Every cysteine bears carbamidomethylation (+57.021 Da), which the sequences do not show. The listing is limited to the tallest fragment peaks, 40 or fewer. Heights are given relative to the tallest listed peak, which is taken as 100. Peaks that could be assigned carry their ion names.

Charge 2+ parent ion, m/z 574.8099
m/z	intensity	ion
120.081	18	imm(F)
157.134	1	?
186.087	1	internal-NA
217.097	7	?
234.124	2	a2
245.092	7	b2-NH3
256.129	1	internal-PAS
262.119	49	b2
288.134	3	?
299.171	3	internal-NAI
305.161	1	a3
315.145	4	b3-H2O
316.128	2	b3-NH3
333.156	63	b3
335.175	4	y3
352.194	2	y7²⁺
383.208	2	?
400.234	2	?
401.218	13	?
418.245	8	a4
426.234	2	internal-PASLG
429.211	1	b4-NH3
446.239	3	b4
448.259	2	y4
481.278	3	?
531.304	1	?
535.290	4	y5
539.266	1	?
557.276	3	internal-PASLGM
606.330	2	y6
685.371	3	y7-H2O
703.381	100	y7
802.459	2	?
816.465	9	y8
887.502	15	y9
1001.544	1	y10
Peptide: FNAIPASLGMK
Assignment confidence: 0.99
Modifications: none
Monoisotopic mass: 1147.6060 Da
Precursor error: -0.6 ppm
Intensity explained: 90%
Bonds covered: 8 of 10
From protein: Hydroperoxide isomerase ALOXE3 (ALOXE3, Q9BYJ1)
Organism: Homo sapiens
Neutral mass: 1147.605 Da

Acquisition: The sample derives from Homo sapiens. Fragmentation was carried out by HCD.